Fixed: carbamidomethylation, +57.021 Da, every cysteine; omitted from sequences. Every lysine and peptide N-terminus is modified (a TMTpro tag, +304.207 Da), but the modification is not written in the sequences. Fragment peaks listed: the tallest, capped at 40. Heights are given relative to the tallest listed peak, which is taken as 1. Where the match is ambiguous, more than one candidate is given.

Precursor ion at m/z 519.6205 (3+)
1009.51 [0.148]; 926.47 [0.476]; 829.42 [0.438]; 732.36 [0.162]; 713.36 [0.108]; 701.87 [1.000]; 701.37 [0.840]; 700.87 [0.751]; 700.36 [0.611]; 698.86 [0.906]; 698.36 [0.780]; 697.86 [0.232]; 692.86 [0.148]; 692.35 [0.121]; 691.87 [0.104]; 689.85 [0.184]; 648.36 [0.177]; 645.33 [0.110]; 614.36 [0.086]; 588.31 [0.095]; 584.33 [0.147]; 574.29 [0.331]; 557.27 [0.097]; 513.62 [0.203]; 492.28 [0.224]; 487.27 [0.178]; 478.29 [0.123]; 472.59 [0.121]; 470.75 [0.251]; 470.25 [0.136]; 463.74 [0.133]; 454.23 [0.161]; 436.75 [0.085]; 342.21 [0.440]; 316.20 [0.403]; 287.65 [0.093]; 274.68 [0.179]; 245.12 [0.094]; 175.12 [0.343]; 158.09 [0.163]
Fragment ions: y1 +R 175.12, y5 574.29, y5 2+ 287.65, y6 +A 645.33, y7 +S 732.36, y8 +P 829.42, y9 +P 926.47, y9 2+ 463.74, y10 +T[-18.0106] 1009.51, b2 2+ +SR 274.68, b3 2+ +T[-18.0106] 316.20, b7 2+ 492.28, b9 2+ +PS 584.33, b10 2+ +Q 648.36, b11 2+ +S 691.87, y1-NH3 158.09, y2-NH3 245.12, y5-NH3 557.27, b3-NH3 614.36, prec-H2O 3+ 513.62
First choice: SRT[-18.0106]PPSAPSQSR
Confidence: fairly confident, 85%
Close rivals: another sequence or form - doubtful, 15%
PTMs: dehydration on T3
Molecular formula: C59[13C]7H110N20[15N]2O21
Monoisotopic mass: 1555.8391 Da
Precursor error: +0.3 ppm
Backbone bonds with an ion: 9 of 11
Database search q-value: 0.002
Protein match: Serine/arginine repetitive matrix protein 2 (SRRM2, Q9UQ35)
Location: 2407-2418
Taxon: Homo sapiens
Order taken from the database: S1-R2, P8-S9

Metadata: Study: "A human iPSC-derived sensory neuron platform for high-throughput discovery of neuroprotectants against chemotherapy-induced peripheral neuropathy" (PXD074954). Origin (species): Homo sapiens. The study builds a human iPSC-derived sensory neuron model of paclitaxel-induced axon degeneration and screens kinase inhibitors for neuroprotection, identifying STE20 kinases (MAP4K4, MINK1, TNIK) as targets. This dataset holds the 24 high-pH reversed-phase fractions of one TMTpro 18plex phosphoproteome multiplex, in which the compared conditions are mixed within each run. Sample details: run type: fraction series; extract: Fe-NTA phosphopeptide enrichment; fraction: 21. Protease used: trypsin. MS instrument: Orbitrap Ascend | fragmentation: HCD.